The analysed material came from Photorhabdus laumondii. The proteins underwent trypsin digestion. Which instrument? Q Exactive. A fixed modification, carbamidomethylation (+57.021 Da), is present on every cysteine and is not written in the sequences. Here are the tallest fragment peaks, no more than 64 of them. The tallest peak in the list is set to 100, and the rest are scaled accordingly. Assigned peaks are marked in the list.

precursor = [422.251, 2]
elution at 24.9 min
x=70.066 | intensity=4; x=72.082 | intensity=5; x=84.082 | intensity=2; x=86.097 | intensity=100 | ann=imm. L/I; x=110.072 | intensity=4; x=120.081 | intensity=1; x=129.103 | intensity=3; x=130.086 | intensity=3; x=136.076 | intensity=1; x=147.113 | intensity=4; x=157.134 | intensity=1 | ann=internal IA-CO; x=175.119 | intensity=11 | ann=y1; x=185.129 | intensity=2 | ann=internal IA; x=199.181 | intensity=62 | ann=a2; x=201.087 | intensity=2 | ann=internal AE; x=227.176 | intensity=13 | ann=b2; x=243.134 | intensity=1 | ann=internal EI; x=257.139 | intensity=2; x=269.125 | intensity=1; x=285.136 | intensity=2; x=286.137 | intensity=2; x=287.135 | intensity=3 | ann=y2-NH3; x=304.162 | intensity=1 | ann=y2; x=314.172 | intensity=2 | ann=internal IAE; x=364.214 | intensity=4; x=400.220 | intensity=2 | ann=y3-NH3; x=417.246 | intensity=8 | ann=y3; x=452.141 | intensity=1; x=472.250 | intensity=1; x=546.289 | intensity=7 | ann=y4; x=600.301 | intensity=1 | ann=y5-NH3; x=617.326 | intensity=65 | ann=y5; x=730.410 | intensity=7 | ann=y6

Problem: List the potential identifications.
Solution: LIAEIER [0.99]

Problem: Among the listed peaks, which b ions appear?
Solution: b2.

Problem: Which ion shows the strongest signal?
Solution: m/z 86.097 is assigned as imm. L/I, that is, the immonium ion of leucine or isoleucine.

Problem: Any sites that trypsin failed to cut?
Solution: None present.